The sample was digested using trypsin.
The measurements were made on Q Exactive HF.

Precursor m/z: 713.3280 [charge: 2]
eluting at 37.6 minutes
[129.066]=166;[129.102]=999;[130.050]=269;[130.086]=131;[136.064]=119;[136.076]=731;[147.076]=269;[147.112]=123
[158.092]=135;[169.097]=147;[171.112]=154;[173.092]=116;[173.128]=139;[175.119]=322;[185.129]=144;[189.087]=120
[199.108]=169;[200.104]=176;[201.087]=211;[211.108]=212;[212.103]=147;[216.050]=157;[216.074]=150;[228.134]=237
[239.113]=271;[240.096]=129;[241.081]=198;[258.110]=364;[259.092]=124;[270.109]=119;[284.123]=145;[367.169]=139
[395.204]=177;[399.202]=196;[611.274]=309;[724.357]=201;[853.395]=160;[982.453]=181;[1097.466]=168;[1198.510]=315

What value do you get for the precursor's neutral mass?
1424.641 Da; that is (m/z − 1.00728) times 2.

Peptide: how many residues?
Peptide length = 12 residues.

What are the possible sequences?
VQTDEELSEYGR
Reliability: secure, 99%

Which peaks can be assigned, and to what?
136.076 imm(Y)
158.092 y1-NH3
175.119 y1
211.108 b2-NH3
228.134 b2
395.204 y3
611.274 y5
724.357 y6
853.395 y7
982.453 y8
1097.466 y9
1198.510 y10

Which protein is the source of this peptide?
Choline oxidase (ABL_06228, A0A117E2H8, Aspergillus niger), residues 460 to 471 (other genes whose proteins hold it: 7).

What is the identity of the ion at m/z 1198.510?
mz=1198.510; ion=y10; description=the last 10 residues (TDEELSEYGR), charge 1+

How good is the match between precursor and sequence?
A theoretical m/z of 713.3283 puts the error at -0.4 ppm.